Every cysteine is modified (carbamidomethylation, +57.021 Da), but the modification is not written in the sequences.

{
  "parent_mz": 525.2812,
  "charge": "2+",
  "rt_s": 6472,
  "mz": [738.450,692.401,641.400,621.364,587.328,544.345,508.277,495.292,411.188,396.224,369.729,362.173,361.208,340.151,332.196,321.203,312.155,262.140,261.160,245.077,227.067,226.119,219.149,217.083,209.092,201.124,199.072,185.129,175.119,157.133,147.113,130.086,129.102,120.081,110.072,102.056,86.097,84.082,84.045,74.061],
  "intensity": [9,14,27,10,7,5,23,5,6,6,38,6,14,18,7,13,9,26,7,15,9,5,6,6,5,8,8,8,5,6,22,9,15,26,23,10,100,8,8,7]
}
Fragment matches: 147.113 [y1]; 262.140 [y2]; 361.208 [y3]; 508.277 [y4]; 621.364 [y5]; 692.401 [y6]; 245.077 [b2]; 129.102 [y1-H2O]; 130.086 [y1-NH3]; 227.067 [b2-H2O]; 340.151 [b3-H2O]; 411.188 [b4-H2O]; 102.056 [a1]; 217.083 [a2]; 157.133 [int. LA-CO]; 185.129 [int. LA]; 261.160 [int. IF]; 332.196 [int. AIF]; 362.173 [int. FVD]; 84.045 [E-H2O immonium]; 84.082 [K-NH3 immonium]; 86.097 [L/I immonium]; 120.081 [F immonium]
First choice: EDLAIFVDK
Assignment confidence: confident, 99%
Modifications: none; Theoretical neutral mass: 1048.5441 Da; Bond coverage: 7 of 8; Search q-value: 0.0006; From protein: Transmembrane GTPase fzo-1 (fzo-1, Q23424); Residues: 474-482; Organism: Caenorhabditis elegans; Measured neutral mass: 1048.548 Da; Order taken from the database: E1-D2

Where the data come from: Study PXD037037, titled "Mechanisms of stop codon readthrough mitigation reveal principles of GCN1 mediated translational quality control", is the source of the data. Species in the dataset: Caenorhabditis elegans and Homo sapiens. The peptides result from digestion with trypsin. Note that the data were acquired on Q Exactive HF with HCD fragmentation.